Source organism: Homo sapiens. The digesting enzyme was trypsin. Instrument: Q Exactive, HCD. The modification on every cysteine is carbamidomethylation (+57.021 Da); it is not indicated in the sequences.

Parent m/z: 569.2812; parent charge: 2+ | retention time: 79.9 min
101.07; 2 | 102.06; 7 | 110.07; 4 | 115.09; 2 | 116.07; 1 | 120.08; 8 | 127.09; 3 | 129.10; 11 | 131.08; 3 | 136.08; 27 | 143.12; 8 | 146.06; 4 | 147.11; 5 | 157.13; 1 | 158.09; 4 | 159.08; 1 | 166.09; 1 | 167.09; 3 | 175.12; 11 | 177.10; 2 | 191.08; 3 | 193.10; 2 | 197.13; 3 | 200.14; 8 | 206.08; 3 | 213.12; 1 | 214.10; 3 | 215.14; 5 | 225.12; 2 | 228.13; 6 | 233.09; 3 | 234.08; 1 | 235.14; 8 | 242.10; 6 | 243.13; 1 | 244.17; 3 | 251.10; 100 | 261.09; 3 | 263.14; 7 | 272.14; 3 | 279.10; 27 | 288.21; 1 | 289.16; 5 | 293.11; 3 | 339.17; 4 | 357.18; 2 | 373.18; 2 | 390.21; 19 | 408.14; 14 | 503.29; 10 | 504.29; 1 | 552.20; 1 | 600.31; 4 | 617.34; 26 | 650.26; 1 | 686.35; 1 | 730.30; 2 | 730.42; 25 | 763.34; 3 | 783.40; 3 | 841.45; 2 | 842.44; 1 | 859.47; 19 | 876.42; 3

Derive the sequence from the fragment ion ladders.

From precursor m/z 569.2812 and charge 2+, the neutral mass comes to 1136.548 Da.

y-ion series, C-terminus onward, starting at 19.018 (water plus a proton):
y1 175.12: +156.10 = R
y2 289.16: +114.04 = N
y3 390.21: +101.05 = T
y4 503.29: +113.08 = L/I
y5 617.34: +114.05 = N
y6 730.42: +113.08 = L/I
y7 859.47: +129.05 = E
The whole peptide (MH+) lies 278.09 above the last y ion, matching a gap that fits D + Y, or M + M(+15.99) (order open)

b series, read from the N-terminus, beginning at a proton (1.007):
b2 279.10: +278.09 = a gap that fits D + Y, or F + M, or M + M(+15.99) (order open)
b3 408.14: +129.04 = E

These steps get as far as <278.09>ELNLTNR, leaving the gaps open. I and L are not distinguished.

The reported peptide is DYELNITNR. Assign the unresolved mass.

278.09: DY, 278.090 by calculation
The whole peptide comes to 1136.546 Da, against 1136.548 measured.

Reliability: 0.99
What each peak is:
- y(1), 175.12
- y(2), 289.16
- y(3), 390.21
- y(4), 503.29
- y(5), 617.34
- y(6), 730.42
- y(7), 859.47
- b(2), 279.10
- b(3), 408.14
- y(1)-NH3, 158.09
- y(2)-NH3, 272.14
- y(3)-NH3, 373.18
- y(5)-NH3, 600.31
- y(7)-H2O, 841.45
- y(7)-NH3, 842.44
- b(2)-H2O, 261.09
- a(2), 251.10
- int. IT-H2O, 197.13
- int. LN-CO, 200.14
- int. IT, 215.14
- int. EL-H2O, 225.12
- int. LN, 228.13
- int. EL, 243.13
- int. YE, 293.11
- int. ELN-H2O, 339.17
- int. ELN, 357.18
- imm. E, 102.06
- imm. Y, 136.08